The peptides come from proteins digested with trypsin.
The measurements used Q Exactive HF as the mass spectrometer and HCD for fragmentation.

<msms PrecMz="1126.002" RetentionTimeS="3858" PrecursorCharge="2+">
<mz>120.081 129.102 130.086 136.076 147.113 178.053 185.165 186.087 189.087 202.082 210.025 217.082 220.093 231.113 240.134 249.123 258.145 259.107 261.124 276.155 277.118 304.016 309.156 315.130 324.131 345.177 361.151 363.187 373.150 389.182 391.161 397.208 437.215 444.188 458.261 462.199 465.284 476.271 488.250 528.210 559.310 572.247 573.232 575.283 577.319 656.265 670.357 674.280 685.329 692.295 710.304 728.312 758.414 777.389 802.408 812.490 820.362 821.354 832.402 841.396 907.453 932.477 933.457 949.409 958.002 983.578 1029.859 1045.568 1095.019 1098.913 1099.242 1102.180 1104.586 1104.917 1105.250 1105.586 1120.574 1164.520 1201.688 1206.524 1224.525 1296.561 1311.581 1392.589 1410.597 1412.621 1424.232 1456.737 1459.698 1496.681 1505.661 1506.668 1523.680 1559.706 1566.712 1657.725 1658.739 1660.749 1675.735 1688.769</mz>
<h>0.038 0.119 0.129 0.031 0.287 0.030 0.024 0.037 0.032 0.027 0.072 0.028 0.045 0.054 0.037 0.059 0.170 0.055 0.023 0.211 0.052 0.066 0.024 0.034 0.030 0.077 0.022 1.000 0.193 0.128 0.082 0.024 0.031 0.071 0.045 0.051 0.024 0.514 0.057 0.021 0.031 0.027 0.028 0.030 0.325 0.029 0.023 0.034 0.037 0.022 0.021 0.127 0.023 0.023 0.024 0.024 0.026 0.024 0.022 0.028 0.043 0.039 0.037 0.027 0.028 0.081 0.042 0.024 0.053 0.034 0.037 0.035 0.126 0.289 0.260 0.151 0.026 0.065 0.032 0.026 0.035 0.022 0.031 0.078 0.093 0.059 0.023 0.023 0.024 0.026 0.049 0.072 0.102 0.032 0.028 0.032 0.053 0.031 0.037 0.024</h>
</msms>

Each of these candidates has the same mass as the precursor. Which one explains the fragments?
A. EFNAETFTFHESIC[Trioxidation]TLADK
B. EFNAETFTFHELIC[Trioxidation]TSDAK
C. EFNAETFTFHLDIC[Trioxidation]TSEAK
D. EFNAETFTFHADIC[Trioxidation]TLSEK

D. Matched b and y ions: 11 for A, 11 for B, 11 for C and 18 for D.

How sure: very likely
Matched peaks: imm. F (120.081) | y1-H2O (129.102) | y1-NH3 (130.086) | y1 (147.113) | internal NA (186.087) | internal SE-CO (189.087) | internal SE (217.082) | a2 (249.123) | y2-H2O (258.145) | b2-H2O (259.107) | y2 (276.155) | b2 (277.118) | internal NAE (315.130) | internal HAD (324.131) | y3-H2O (345.177) | y3 (363.187) | b3-H2O (373.150) | b3 (391.161) | internal HADI (437.215) | b4-H2O (444.188) | y4-H2O (458.261) | b4 (462.199) | y4 (476.271) | y5-H2O (559.310) | b5-H2O (573.232) | y5 (577.319) | b6-H2O (674.280) | b6 (692.295) | y6-H2O (710.304) | y6 (728.312) | b7-H2O (821.354) | y7 (841.396) | y10 (1164.520) | b10-H2O (1206.524) | b10 (1224.525) | y11 (1311.581) | b12-H2O (1392.589) | b12 (1410.597) | b13-H2O (1505.661) | b13-H2O 13C (1506.668) | b13 (1523.680) | y13 (1559.706) | y14 (1660.749)